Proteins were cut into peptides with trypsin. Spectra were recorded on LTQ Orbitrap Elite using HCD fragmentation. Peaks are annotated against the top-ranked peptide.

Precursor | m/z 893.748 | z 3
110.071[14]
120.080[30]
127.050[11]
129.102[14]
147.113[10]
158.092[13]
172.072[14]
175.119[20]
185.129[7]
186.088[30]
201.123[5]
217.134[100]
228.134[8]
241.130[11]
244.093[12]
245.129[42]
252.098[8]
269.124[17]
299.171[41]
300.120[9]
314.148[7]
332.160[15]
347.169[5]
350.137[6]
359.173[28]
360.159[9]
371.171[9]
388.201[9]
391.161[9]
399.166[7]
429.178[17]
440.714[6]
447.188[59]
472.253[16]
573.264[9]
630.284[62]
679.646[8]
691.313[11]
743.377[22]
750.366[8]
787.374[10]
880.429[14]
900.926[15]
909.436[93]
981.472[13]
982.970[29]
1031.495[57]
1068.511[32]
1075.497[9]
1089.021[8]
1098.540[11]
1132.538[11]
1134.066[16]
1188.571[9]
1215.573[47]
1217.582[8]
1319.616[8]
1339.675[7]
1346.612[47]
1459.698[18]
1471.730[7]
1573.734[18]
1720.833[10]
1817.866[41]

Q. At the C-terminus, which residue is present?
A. R, that is, arginine.

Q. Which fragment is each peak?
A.
175.12  y1 +R
347.17  y3 +GD
573.26  y5 +PE
630.28  y6 +G
743.38  y7 +I
880.43  y8 +H
440.71  y8²⁺
981.47  y9 +T
1346.61  y12 +M(ox)FA
1459.70  y13 +L
1573.73  y14 +N
787.37  y14²⁺
1720.83  y15 +F
1817.87  y16 +P
909.44  y16²⁺
982.97  y17²⁺ +F
1031.50  y18²⁺ +P
1089.02  y19²⁺ +D
1132.54  y20²⁺ +S
172.07  b2 +GN
269.12  b3 +P
158.09  y1-NH3
900.93  y16-NH3²⁺
252.10  b3-NH3
399.17  b4-NH3
241.13  a3
217.13  int. PF-CO
228.13  int. NL
245.13  int. PF
300.12  int. SDP
314.15  int. PFS-H2O
332.16  int. PFS
350.14  int. FSD
359.17  int. NPF
447.19  int. PFSD
472.25  int. PFNL
691.31  int. PFSDPF
110.07  imm. H
120.08  imm. F

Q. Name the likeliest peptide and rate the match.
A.
1. GNPFSDPFPFNLM(ox)FATHIGPEGDR: 0.98

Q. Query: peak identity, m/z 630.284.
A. m/z 630.284 represents y6, namely the last 6 residues (GPEGDR), charge 1+.